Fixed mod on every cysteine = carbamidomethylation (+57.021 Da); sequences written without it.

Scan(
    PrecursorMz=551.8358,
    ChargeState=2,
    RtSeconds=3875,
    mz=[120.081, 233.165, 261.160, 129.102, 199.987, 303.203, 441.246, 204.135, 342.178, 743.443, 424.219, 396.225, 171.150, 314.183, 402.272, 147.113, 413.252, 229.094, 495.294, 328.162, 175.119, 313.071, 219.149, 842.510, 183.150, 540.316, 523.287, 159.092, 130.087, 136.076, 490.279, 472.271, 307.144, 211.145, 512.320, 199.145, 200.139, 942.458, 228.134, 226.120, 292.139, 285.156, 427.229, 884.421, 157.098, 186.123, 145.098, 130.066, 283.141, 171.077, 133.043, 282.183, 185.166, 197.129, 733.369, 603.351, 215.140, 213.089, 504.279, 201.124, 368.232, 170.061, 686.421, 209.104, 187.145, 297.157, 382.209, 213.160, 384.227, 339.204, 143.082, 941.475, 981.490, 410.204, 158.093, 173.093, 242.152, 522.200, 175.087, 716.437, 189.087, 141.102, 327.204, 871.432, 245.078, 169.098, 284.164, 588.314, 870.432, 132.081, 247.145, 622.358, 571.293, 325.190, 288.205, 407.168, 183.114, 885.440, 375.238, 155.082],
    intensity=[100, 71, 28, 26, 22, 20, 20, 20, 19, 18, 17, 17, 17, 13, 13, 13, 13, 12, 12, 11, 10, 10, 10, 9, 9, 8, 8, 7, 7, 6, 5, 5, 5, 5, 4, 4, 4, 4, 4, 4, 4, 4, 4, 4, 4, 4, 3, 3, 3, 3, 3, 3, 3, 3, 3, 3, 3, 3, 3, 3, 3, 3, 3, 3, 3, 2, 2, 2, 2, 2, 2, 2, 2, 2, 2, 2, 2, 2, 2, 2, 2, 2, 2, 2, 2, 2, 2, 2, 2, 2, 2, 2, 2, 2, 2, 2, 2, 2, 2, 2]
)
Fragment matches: 147.113 = y1+, 204.135 = y2+, 303.203 = y3+, 402.272 = y4+, 686.421 = y7+, 743.443 = y8+, 842.510 = y9+, 495.294 = y10++, 261.160 = b2+, 588.314 = b6+, 129.102 = y1-H2O+, 130.087 = y1-NH3+, 186.123 = y2-H2O+, 571.293 = b6-NH3+, 233.165 = a2+, 157.098 = int. VG, 171.150 = int. VV-CO, 185.166 = int. IV-CO, 199.145 = int. VV, 200.139 = int. NI-CO, 213.160 = int. IV, 219.149 = int. FV-CO, 228.134 = int. NI, 229.094 = int. GGN, 247.145 = int. FV, 285.156 = int. GNI, 327.204 = int. NIV, 328.162 = int. VGGN, 342.178 = int. GGNI, 384.227 = int. GNIV, 120.081 = immonium F
Putative peptide: LFVGGNIVVGK
Reliability: high
Competing matches: none
Modified residues: none
Elemental formula: C52H87N13O13
Mass error: +2.2 ppm
Matched intensity: 59%
Backbone bonds with an ion: 9 of 10
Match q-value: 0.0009
Protein match: Glutamate mutase sigma subunit (glmS, P61191)
Residues: 89-99
Observed mass: 1101.657 Da
Order taken from the database: G5-N6

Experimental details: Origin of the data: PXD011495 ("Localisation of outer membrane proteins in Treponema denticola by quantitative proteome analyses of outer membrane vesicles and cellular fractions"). The sample under study is from Treponema denticola ATCC 35405. Conditions of this sample: strain: ATCC 35405. Digestion protease: trypsin. The instrument was Q Exactive, and the fragmentation method was HCD.